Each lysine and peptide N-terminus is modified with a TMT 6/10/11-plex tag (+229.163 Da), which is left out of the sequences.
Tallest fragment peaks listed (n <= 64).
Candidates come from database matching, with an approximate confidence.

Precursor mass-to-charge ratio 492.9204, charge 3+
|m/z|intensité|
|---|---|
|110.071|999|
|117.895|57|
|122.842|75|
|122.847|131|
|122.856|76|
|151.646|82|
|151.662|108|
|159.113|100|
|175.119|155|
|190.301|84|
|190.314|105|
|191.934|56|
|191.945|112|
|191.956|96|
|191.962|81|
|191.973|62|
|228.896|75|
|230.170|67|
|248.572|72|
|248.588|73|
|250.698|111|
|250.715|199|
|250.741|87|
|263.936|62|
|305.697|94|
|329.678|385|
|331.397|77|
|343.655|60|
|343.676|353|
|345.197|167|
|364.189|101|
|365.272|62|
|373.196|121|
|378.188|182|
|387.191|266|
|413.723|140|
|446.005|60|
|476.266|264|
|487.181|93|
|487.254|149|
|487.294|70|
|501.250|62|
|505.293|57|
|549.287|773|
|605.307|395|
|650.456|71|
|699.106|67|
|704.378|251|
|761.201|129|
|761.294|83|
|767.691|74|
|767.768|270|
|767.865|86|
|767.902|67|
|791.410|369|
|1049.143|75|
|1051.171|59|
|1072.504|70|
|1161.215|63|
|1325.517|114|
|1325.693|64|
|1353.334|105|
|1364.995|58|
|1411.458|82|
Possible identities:
1. DFGHSVEAMVR (99%)
Theoretical neutral mass: 1475.7394 Da
Observed mass: 1475.739 Da
Stretches of unproven order: F2-G3, A8-V10
Fragment assignments:
110.071,immonium H
175.119,y(1)
230.170,cleaved tag
343.676,b(4)^2
345.197,b(1)
378.188,b(5)-18^2
387.191,b(5)^2
476.266,y(4)
501.250,b(7)^2
549.287,b(3)
605.307,y(5)
704.378,y(6)
791.410,y(7)

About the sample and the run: Source organism: Lacticaseibacillus rhamnosus. Recorded for this sample: strain: BS-Pro-8 (KCTC 15876BP); material: bacterial vesicles (extracellular vesicles and cell-derived vesicles, pooled); method: TMT 6-plex, nano-LC C18, Orbitrap Exploris 480; tmt channels: extracellular vesicles and cell-derived vesicles. Proteins were cut into peptides with trypsin. Frag. method: HCD.